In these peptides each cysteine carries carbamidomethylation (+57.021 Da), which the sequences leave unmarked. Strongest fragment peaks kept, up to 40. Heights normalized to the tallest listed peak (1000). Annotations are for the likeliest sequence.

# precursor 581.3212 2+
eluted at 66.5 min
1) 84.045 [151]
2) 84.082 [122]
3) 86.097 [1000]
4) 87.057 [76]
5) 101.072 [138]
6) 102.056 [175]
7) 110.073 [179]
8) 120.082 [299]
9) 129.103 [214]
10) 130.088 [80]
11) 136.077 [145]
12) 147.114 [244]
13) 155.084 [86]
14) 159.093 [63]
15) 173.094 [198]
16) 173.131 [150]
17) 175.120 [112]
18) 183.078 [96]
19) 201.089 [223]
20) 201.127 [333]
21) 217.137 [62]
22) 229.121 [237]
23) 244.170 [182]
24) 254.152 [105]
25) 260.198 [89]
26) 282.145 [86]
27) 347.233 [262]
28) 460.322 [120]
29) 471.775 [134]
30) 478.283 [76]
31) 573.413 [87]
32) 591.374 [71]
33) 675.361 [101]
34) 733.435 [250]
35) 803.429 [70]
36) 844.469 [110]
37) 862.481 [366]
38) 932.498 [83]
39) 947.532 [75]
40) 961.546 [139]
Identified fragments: 147.114: y_1 +K; 260.198: y_2 +L; 347.233: y_3 +S; 460.322: y_4 +L; 733.435: y_6 +CL; 862.481: y_7 +E; 961.546: y_8 +V; 201.089: b_2 +EA; 129.103: y_1-H2O; 130.088: y_1-NH3; 844.469: y_7-H2O; 183.078: b_2-H2O; 282.145: b_3-H2O; 102.056: a_1; 173.094: a_2; 173.131: int(LS-CO); 201.127: int(LS); 229.121: int(VE); 84.045: E-H2O immonium; 84.082: K-NH3 immonium; 86.097: L/I immonium
Putative peptide: EAVECLLSLK
Confidence: almost certain
Molecular formula: C50H88N12O17S
Theoretical neutral mass: 1160.6111 Da
Explained intensity: 68%
Protein's organism: Homo sapiens
Precursor neutral mass: 1160.628 Da
Cleavage: one end was not made by the enzyme
Order taken from the database: E1-A2, C5-L6

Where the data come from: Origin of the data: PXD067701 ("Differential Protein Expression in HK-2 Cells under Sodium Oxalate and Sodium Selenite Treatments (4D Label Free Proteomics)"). Sample organism: Homo sapiens. Sample details: strain: HK-2; material: cells. The protein sample was treated with trypsin for digestion. How were the spectra acquired? On Q Exactive, using HCD.